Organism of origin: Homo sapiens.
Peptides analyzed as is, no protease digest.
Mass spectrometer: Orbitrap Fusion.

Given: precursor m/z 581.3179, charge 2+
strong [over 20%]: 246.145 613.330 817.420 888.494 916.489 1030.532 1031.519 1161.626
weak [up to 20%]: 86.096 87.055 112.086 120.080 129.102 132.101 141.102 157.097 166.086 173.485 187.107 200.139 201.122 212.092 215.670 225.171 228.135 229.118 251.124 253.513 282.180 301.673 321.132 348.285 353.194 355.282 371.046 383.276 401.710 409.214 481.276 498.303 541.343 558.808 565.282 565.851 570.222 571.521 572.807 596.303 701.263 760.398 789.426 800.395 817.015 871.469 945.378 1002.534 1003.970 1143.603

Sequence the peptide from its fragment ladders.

The precursor's neutral mass is 1160.621 Da, given m/z 581.3179 and charge 2+.

b ladder, read from the N-terminal end, beginning with a proton (1.007):
b? 383.276: +382.269 = an unread stretch
b? 498.303: +115.027 = D
b? 613.330: +115.027 = D
b? 760.398: +147.068 = F
b? 817.420: +57.022 = G
b? 916.489: +99.069 = V
b? 1030.532: +114.043 = N
The last b ion falls 113.09 short of MH+ minus water, which corresponds to L/I

What the steps support is [gap 382.269]DDFGVNL; they leave the rest open. I and L are not distinguished.

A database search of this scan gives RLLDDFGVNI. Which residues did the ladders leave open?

- RLL: calculated 382.269, observed 382.269
The whole peptide comes to 1160.619 Da, against 1160.621 measured.

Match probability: 0.99
Labelled peaks: y1 = 132.101, y2 = 246.145, b3 = 383.276, b4 = 498.303, b5 = 613.330, b6 = 760.398, b7 = 817.420, b7^2 = 409.214, b8 = 916.489, b9 = 1030.532, y2-H2O = 228.135, y2-NH3 = 229.118, b4-NH3 = 481.276, b5-NH3 = 596.303, b7-NH3 = 800.395, a3 = 355.282, a7 = 789.426, a8 = 888.494, a9 = 1002.534, prec-NH3^2 = 572.807, prec = 1161.626, internal GV-CO = 129.102, internal GV = 157.097, Imm-L/I = 86.096, Imm-N = 87.055, Imm-R-NH3 = 112.086, Imm-F = 120.080